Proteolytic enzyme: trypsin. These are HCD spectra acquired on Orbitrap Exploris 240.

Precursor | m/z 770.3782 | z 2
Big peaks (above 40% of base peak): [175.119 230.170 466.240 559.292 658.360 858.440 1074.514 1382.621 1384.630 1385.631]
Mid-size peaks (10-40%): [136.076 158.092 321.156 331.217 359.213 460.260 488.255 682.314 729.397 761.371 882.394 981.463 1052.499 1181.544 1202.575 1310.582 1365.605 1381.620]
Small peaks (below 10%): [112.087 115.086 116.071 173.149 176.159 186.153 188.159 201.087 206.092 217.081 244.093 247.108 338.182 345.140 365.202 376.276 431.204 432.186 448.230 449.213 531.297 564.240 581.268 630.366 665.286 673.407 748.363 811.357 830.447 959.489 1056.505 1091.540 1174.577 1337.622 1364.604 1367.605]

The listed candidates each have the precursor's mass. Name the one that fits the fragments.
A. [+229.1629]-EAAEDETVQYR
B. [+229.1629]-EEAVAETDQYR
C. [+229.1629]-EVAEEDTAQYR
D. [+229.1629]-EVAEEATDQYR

Candidate B. Per candidate, the matched b and y ions number 7 for A, 19 for B, 9 for C and 13 for D.

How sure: almost certain
Fragment assignments: y1 +R 175.12 | y2 +Y 338.18 | y3 +Q 466.24 | y4 +D 581.27 | y5 +T 682.31 | y6 +E 811.36 | y7 +A 882.39 | y8 +V 981.46 | y9 +A 1052.50 | y10 +E 1181.54 | b1 +[+229.1629]-E 359.21 | b2 +E 488.26 | b3 +A 559.29 | b4 +V 658.36 | b5 +A 729.40 | b6 +E 858.44 | b7 +T 959.49 | b8 +D 1074.51 | b9 +Q 1202.58 | y1-NH3 158.09 | y2-NH3 321.16 | y3-H2O 448.23 | y3-NH3 449.21 | y4-NH3 564.24 | y5-NH3 665.29 | b8-H2O 1056.51 | a1 331.22 | a2 460.26 | a3 531.30 | a4 630.37 | a6 830.45 | a9 1174.58 | precursor-H2O^2 761.37 | EA internal 201.09 | TD internal 217.08 | DQ internal 244.09 | TDQ internal 345.14 | immonium R-NH3 112.09 | immonium Y 136.08 | intact tag 230.17